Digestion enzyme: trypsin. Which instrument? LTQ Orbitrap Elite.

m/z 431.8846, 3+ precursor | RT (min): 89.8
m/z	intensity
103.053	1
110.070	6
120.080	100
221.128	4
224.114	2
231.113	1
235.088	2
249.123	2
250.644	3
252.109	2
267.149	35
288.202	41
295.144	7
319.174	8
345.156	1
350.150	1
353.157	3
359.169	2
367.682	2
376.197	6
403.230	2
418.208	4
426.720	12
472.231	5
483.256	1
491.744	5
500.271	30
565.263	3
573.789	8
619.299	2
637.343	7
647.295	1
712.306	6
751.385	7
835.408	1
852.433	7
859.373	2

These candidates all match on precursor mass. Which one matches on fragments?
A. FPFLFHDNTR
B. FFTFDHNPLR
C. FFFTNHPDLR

Pick C, FFFTNHPDLR.

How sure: high
Identified fragments:
110.070 → imm(H)
120.080 → imm(F)
221.128 → FT-CO internal
224.114 → NH-CO internal
231.113 → FT-H2O internal
249.123 → FT internal
250.644 → y(4)^2
252.109 → NH internal
267.149 → a(2)
288.202 → y(2)
295.144 → b(2)
319.174 → y(5)^2
353.157 → TNH internal
367.682 → y(6)-NH3^2
376.197 → y(6)^2
403.230 → y(3)
418.208 → y(7)-NH3^2
426.720 → y(7)^2
483.256 → y(4)-NH3
491.744 → y(8)-NH3^2
573.789 → y(9)^2
637.343 → y(5)
751.385 → y(6)
835.408 → y(7)-NH3
852.433 → y(7)